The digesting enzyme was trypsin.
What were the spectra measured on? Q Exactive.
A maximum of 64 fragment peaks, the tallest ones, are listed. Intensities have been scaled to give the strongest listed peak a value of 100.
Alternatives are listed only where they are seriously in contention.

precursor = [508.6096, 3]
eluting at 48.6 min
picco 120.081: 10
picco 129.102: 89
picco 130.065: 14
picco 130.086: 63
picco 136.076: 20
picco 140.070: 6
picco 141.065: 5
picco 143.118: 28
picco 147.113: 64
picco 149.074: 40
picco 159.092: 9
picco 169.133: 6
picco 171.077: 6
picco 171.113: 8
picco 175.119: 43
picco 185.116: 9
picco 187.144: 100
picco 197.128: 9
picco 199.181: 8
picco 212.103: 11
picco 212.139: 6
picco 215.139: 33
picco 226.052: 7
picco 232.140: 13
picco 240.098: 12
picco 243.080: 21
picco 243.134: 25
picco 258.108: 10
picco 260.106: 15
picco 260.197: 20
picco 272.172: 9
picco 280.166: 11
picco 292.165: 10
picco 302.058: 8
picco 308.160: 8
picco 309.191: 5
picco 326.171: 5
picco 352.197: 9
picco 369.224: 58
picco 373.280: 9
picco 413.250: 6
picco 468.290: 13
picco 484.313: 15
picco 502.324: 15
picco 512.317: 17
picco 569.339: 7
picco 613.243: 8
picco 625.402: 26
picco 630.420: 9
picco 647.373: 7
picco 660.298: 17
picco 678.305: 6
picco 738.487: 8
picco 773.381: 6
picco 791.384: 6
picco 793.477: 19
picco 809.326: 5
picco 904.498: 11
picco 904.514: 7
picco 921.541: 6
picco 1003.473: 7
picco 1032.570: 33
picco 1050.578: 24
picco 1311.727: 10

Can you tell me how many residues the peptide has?
12 residues long.

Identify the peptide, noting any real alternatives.
MQTIEQYKEIIK, 0.99

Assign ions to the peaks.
{"y3(2+)": 187.14, "y1-18": 129.10, "y1": 147.11, "y1-17": 130.09, "y8-18": 1032.57, "y8": 1050.58, "b2-17": 243.08, "Y immonium": 136.08, "y2": 260.20, "y6": 793.48, "y4": 502.32, "b2": 260.11, "y4-18": 484.31, "y5": 630.42, "y3": 373.28, "y7-17": 904.51, "y7": 921.54}

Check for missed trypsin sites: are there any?
Yes, 1: after K8.

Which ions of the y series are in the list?
y1, y2, y3, y4, y5, y6, y7 and y8.

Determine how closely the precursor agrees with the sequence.
The theoretical value, m/z 508.6094, yields a relative error of +0.3 ppm.

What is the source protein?
Thioredoxin family protein (BG04_1819, A0A0B6AJJ7), residues 4 to 15.